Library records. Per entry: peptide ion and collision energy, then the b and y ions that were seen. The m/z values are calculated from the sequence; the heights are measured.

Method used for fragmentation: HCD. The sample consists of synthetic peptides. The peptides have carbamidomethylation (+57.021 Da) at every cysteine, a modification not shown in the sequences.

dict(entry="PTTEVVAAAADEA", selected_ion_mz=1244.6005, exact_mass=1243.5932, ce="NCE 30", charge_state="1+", peaks=[(528.266,100,"b5"),(429.198,74,"b4"),(627.335,52,"b6"),(698.372,44,"b7"),(769.409,32,"b8"),(840.446,16,"b9"),(300.155,14,"b3"),(199.108,9,"b2")])

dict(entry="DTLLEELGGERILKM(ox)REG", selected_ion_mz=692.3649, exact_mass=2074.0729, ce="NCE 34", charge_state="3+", peaks=[(816.922,100,"y14(2+)"),(873.464,78,"y15(2+)"),(217.082,41,"b2"),(720.391,41,"b13(2+)"),(752.401,40,"y13(2+)"),(631.338,29,"y11(2+)"),(687.880,29,"y12(2+)"),(330.166,25,"b3"),(930.006,21,"y16(2+)"),(443.250,8,"b4"),(602.827,5,"y10(2+)"),(509.795,4,"y8(2+)"),(572.293,3,"b5"),(361.183,2,"y3"),(701.335,2,"b6"),(749.397,2,"y6"),(508.218,1,"y4"),(636.313,1,"y5")])

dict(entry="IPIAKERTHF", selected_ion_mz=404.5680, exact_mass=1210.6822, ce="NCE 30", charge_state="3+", peaks=[(549.806,100,"y9(2+)"),(444.738,72,"y7(2+)"),(501.280,60,"y8(2+)"),(888.469,43,"y7"),(211.144,28,"b2"),(166.086,15,"y1"),(689.337,15,"y5"),(817.432,15,"y6"),(409.219,14,"y6(2+)"),(560.294,6,"y4"),(1001.553,6,"y8"),(303.145,4,"y2")])

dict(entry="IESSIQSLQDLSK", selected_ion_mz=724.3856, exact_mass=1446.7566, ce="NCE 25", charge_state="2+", peaks=[(1205.637,100,"y11"),(918.489,83,"y8"),(243.134,79,"b2"),(790.430,67,"y7"),(1031.573,23,"y9"),(1118.605,23,"y10"),(234.145,19,"y2"),(590.314,19,"y5"),(330.166,18,"b3"),(462.256,18,"y4"),(703.398,17,"y6"),(417.198,15,"b4"),(603.322,14,"y11(2+)"),(530.282,12,"b5"),(147.113,9,"y1"),(667.844,9,"y12(2+)"),(1334.680,9,"y12"),(347.229,8,"y3"),(658.341,7,"b6"),(516.290,5,"y9(2+)"),(1101.542,4,"b10"),(459.748,3,"y8(2+)"),(745.373,3,"b7"),(858.457,3,"b8"),(986.515,2,"b9"),(1214.626,2,"b11"),(1301.658,2,"b12"),(559.806,1,"y10(2+)")])